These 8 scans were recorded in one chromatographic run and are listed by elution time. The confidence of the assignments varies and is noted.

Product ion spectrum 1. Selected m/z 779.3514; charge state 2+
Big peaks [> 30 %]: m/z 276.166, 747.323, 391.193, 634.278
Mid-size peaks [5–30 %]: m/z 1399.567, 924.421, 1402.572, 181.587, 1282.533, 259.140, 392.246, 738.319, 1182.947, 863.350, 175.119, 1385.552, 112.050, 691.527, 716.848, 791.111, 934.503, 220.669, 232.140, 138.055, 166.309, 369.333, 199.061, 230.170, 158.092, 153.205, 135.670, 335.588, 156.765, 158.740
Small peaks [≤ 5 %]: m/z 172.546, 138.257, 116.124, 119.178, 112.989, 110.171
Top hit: [+304.2071]-SSSEGGDAGN[+0.9840]DTR
Reliability: 0.99
Share of listed intensity explained: 50%
Stretches of unproven order: S2-E4, G5-D7, A8-N10
Labelled peaks:
  158.092 y1-NH3
  175.119 y1
  259.140 y2-NH3
  276.166 y2
  391.193 y3
  392.246 b1
  634.278 y6
  863.350 y9
  924.421 b7
  1282.533 b11

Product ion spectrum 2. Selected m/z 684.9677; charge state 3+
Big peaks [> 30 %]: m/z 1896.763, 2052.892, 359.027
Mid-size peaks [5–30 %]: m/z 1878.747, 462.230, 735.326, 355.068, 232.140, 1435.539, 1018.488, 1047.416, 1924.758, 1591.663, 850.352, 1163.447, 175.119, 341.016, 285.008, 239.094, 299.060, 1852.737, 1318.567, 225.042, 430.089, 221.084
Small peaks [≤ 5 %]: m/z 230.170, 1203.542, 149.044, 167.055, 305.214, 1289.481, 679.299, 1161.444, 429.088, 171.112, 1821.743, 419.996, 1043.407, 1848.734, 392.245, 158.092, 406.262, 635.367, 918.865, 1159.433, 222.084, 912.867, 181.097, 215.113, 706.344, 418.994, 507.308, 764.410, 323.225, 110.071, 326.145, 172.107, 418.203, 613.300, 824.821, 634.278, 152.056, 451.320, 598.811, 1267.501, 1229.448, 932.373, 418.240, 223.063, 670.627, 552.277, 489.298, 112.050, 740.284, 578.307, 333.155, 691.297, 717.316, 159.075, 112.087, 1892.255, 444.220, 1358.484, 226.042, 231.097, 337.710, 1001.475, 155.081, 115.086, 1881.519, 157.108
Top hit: [+304.2071]-TTQEGSSADDTGDTEGR and a sodium ion in place of a proton (+21.982 Da), position not fixed by the fragments
Reliability: 0.90
Labelled peaks:
  112.087 imm(R-NH3)
  157.108 y1-H2O
  158.092 y1-NH3
  175.119 y1
  181.097 y3++
  215.113 y2-NH3
  232.140 y2
  305.214 cleaved tag
  406.262 b1
  444.220 y4-H2O
  462.230 y4
  489.298 b2-H2O
  507.308 b2
  634.278 y6
  635.367 b3
  717.316 y7-H2O
  735.326 y7
  764.410 b4
  850.352 y8
  1203.542 b9
  1289.481 y13
  1318.567 b10
  1591.663 b13
  1821.743 b15
  2052.892 precursor

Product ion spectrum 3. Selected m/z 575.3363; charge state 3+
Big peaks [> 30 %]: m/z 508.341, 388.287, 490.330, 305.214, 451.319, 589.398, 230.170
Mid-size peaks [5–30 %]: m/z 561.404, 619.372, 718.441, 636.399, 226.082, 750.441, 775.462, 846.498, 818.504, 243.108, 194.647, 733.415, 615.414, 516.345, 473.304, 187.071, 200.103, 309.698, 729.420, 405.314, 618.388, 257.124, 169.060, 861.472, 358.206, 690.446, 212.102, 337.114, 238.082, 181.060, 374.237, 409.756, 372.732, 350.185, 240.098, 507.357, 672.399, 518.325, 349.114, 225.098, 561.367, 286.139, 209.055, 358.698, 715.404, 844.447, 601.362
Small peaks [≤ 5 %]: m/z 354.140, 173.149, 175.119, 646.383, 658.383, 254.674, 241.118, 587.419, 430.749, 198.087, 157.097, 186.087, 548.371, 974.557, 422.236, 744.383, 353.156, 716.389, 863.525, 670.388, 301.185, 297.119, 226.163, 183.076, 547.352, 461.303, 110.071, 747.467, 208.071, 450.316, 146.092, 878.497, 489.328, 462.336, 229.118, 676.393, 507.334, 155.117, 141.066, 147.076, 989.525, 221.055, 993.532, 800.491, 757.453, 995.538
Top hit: K[+304.2071]GVEGAQNQGK[+304.2071]
Reliability: 0.98
Share of listed intensity explained: 60%
Stretches of unproven order: K1-G2
Labelled peaks:
  157.097 int. GV
  169.060 int. EG-H2O
  186.087 int. QG
  187.071 int. EG
  200.103 int. AQ
  226.163 y1++
  229.118 int. VE
  243.108 int. QN
  254.674 y2++
  257.124 int. GAQ
  286.139 int. GVE
  305.214 cleaved tag
  405.314 a1
  451.319 y1
  462.336 a2
  473.304 b2-NH3
  490.330 b2
  508.341 y2
  561.404 a3
  589.398 b3
  618.388 y3-H2O
  619.372 y3-NH3
  636.399 y3
  690.446 a4
  718.441 b4
  733.415 y4-NH3
  747.467 a5
  750.441 y4
  757.453 b5-H2O
  775.462 b5
  818.504 a6
  846.498 b6
  861.472 y5-NH3
  878.497 y5
  974.557 b7
  989.525 y7-NH3

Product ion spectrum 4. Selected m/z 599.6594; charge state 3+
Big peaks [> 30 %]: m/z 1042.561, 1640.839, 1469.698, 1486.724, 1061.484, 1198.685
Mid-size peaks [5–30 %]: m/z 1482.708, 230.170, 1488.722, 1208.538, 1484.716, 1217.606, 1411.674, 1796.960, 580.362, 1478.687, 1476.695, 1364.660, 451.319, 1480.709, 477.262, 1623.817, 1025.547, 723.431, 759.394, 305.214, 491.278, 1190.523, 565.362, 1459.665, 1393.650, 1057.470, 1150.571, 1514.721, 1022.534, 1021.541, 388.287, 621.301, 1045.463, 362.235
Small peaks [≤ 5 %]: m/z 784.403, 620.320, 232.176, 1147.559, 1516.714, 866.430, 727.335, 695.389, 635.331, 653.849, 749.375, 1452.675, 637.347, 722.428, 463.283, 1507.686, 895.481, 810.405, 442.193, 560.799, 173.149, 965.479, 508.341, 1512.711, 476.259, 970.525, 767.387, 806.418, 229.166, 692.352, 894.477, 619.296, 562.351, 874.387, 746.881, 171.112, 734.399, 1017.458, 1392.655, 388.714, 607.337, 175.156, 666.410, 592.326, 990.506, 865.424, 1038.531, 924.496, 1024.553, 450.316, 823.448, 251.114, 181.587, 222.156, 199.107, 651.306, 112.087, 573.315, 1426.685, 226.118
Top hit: [+304.2071]-GEERPTQN[+0.9840]EK[+304.2071]
Reliability: 0.90
Share of listed intensity explained: 14%
Stretches of unproven order: none
Labelled peaks:
  112.087 imm(R-NH3)
  305.214 cleaved tag
  362.235 b1
  388.714 b4++
  451.319 y1
  463.283 a2
  491.278 b2
  562.351 y2-H2O
  580.362 y2
  592.326 a3
  620.320 b3
  653.849 y8++
  695.389 y3
  759.394 b4-NH3
  806.418 y4-NH3
  823.448 y4
  924.496 y5
  1021.541 y6
  1217.606 b8
  1796.960 precursor

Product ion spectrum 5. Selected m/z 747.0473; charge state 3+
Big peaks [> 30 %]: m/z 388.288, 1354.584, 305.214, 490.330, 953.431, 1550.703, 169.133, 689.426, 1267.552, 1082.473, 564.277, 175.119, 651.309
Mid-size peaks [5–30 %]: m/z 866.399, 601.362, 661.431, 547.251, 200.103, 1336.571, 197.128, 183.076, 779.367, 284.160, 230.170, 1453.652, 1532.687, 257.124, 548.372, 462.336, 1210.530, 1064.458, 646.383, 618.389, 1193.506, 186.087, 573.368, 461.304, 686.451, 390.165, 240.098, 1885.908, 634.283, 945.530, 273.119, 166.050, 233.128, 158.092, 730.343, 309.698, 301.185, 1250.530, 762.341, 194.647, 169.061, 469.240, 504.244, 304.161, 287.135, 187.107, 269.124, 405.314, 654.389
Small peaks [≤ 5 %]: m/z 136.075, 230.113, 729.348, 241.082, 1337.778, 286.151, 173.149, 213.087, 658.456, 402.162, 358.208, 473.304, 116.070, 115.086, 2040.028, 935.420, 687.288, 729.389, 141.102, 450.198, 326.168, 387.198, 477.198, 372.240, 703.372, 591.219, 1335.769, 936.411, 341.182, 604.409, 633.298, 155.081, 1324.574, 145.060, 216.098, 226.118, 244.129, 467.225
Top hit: AQGK[+304.2071]PVSGQESSQSPYER
Reliability: 0.99
Share of listed intensity explained: 76%
Stretches of unproven order: A1-Q2
Labelled peaks:
  136.075 imm(Y)
  145.060 int. SG
  158.092 y1-NH3
  169.133 int. PV-CO
  175.119 y1
  183.076 b2-NH3
  186.087 int. QG
  187.107 int. VS
  197.128 int. PV
  200.103 b2
  216.098 int. SQ
  226.118 int. VSG-H2O
  240.098 b3-NH3
  244.129 int. VSG
  257.124 b3
  273.119 int. SGQ
  284.160 int. PVS
  286.151 y2-H2O
  287.135 y2-NH3
  304.161 y2
  305.214 cleaved tag
  341.182 int. PVSG
  390.165 int. PYE
  402.162 int. SGQE
  450.198 y3-NH3
  462.336 int. GK[+304.2071]-CO
  467.225 y3
  469.240 int. PVSGQ
  477.198 int. SPYE
  490.330 int. GK[+304.2071]
  547.251 y4-NH3
  564.277 y4
  618.389 int. QGK[+304.2071]
  633.298 y5-H2O
  634.283 y11++
  651.309 y5
  661.431 a4
  686.451 int. GK[+304.2071]PV
  689.426 b4
  762.341 y6-NH3
  779.367 y6
  866.399 y7
  935.420 y8-H2O
  936.411 y8-NH3
  953.431 y8
  1064.458 y9-H2O
  1082.473 y9
  1193.506 y10-NH3
  1210.530 y10
  1250.530 y11-NH3
  1267.552 y11
  1336.571 y12-H2O
  1354.584 y12
  1453.652 y13
  1532.687 y14-H2O
  1550.703 y14
  2040.028 y16

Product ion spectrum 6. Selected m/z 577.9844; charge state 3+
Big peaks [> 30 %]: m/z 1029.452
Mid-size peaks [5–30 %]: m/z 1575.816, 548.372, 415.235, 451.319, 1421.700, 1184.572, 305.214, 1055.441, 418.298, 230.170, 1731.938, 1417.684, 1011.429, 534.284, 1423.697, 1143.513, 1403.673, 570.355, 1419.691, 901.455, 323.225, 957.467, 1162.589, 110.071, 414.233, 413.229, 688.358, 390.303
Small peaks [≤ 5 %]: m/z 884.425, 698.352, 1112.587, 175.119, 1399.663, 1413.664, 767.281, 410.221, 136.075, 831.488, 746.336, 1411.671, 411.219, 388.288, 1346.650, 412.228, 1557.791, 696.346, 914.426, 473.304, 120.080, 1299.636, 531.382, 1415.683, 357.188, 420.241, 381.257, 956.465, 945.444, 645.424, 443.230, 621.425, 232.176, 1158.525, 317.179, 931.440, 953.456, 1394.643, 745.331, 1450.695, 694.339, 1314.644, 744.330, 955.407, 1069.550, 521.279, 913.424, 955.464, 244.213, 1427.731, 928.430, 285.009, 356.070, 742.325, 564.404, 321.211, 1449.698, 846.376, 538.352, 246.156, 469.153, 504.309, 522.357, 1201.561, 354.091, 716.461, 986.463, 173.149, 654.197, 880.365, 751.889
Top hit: [+304.2071]-IINADSEDPK[+304.2071] with a sodium ion in place of a proton (+21.982 Da) (unlocalised)
Reliability: 0.90
Labelled peaks:
  305.214 cleaved tag
  390.303 a1
  418.298 b1
  451.319 y1
  531.382 b2
  548.372 y2
  645.424 b3
  716.461 b4
  831.488 b5
  884.425 y5-NH3
  901.455 y5
  1069.550 b7
  1184.572 b8
  1201.561 y8
  1314.644 y9
  1731.938 precursor

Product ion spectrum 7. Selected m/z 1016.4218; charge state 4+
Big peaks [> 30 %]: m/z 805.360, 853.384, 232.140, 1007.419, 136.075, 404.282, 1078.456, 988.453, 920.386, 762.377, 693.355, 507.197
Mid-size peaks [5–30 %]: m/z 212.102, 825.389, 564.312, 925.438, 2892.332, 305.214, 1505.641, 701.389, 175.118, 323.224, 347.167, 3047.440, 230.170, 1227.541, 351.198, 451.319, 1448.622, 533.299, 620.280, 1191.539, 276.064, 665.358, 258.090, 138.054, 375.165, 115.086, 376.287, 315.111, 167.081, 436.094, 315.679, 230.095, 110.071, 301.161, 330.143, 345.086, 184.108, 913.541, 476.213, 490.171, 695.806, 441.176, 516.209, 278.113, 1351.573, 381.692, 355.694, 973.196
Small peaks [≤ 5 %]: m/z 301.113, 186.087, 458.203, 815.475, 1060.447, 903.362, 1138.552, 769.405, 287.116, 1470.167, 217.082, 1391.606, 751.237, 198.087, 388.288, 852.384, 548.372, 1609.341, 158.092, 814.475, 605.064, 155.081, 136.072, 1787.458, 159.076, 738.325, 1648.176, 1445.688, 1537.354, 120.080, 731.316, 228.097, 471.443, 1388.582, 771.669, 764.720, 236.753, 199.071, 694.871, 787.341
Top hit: [+304.2071]-VC[+57.0215]EC[+57.0215]YPNYTGSAC[+57.0215]DC[+57.0215]SLDTGPC[+57.0215]LASNGQIC[+57.0215]N[+0.9840]GR via the M+1 peak
Reliability: 0.80
Labelled peaks:
  136.075 imm(Y)
  155.081 int. GP
  158.092 y1-NH3
  159.076 int. TG
  175.118 y1
  184.108 int. PN-CO
  186.087 int. GQ
  199.071 int. DT-H2O
  212.102 int. PN
  217.082 int. DT
  230.095 int. PC[+57.0215]-CO
  232.140 y2
  258.090 int. PC[+57.0215]
  276.064 int. C[+57.0215]D
  278.113 int. NY
  305.214 cleaved tag
  315.111 int. GPC[+57.0215]
  330.143 y3-NH3
  347.167 y3
  375.165 int. YPN
  376.287 a1
  404.282 b1
  436.094 int. C[+57.0215]DC[+57.0215]
  476.213 int. PNYT
  490.171 y4-NH3
  507.197 y4
  564.312 b2
  620.280 y5
  665.358 a3
  693.355 b3
  731.316 y6-NH3
  805.360 y7
  825.389 a4
  853.384 b4
  1060.447 y10-NH3
  1227.541 b7

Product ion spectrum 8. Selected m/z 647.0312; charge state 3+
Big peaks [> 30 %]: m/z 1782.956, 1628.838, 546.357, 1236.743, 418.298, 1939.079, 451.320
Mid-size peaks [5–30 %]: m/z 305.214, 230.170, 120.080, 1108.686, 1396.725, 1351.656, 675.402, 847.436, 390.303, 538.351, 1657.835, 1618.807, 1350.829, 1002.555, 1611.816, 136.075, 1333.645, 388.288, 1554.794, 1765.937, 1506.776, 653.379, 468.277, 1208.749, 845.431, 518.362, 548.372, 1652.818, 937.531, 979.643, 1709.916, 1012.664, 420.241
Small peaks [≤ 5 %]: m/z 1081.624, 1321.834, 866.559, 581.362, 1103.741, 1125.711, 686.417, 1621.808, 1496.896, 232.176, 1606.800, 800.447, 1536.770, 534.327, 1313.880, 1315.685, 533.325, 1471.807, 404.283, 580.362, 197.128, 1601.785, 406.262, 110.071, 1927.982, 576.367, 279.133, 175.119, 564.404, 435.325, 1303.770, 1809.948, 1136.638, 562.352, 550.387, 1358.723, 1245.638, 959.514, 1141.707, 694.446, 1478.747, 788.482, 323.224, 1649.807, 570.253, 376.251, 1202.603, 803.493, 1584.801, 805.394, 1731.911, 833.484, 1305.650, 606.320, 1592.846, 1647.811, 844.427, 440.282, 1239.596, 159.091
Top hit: [+304.2071]-YLLQDTWLEK[+304.2071] with a sodium ion in place of a proton (+21.982 Da) (unlocalised)
Reliability: 0.30
Labelled peaks:
  136.075 imm(Y)
  159.091 imm(W)
  305.214 cleaved tag
  440.282 a1
  451.320 y1
  468.277 b1
  581.362 b2
  694.446 b3
  937.531 b5
  1002.555 y5
  1245.638 y7
  1358.723 y8
  1471.807 y9
  1939.079 precursor

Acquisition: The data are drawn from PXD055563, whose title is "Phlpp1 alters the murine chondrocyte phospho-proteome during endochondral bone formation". Biological source: Mus musculus. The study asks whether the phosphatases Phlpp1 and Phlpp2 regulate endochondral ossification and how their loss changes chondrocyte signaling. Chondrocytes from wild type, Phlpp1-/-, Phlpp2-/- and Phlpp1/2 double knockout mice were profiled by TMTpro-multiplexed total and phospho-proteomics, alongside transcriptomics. The sample: material: chondrocytes; extract: total protein (unenriched); fraction: 01. Cleavage enzyme: trypsin. Data were collected on Orbitrap Fusion Lumos.